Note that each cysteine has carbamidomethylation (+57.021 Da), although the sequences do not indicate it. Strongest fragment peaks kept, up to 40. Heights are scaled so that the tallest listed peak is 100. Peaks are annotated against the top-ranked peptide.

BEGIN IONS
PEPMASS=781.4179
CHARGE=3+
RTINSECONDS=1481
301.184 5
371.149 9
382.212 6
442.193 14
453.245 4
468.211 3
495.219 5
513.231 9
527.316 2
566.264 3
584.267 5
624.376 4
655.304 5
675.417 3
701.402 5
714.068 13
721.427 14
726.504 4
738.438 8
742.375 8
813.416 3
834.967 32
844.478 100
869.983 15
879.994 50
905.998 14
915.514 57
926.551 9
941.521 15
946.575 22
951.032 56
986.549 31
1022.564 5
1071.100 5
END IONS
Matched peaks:
* 301.184 = y3
* 527.316 = y5
* 624.376 = y6
* 721.427 = y7
* 946.575 = y9
* 738.438 = y15^2+
* 844.478 = y17^2+
* 879.994 = y18^2+
* 915.514 = y19^2+
* 951.032 = y20^2+
* 986.549 = y21^2+
* 714.068 = y23^3+
* 442.193 = b5
* 513.231 = b6
* 584.267 = b7
* 655.304 = b8
* 701.402 = y14-17^2+
* 495.219 = b6-18
* 566.264 = b7-18
* 382.212 = internal-PAAAA
* 453.245 = internal-PAAAAA
Sequence: DSPAAAAAPDGATATKPKPPP[+15.9949]IGPK [25%] or DSPAAAAAPDGATATKPKPPPIGP[+15.9949]K [10%]
Observed mass: 2341.232 Da

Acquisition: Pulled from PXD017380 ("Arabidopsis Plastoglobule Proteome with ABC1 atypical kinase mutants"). The sample material stems from Arabidopsis thaliana. Digestion was done with trypsin. The measurements were made on Q Exactive.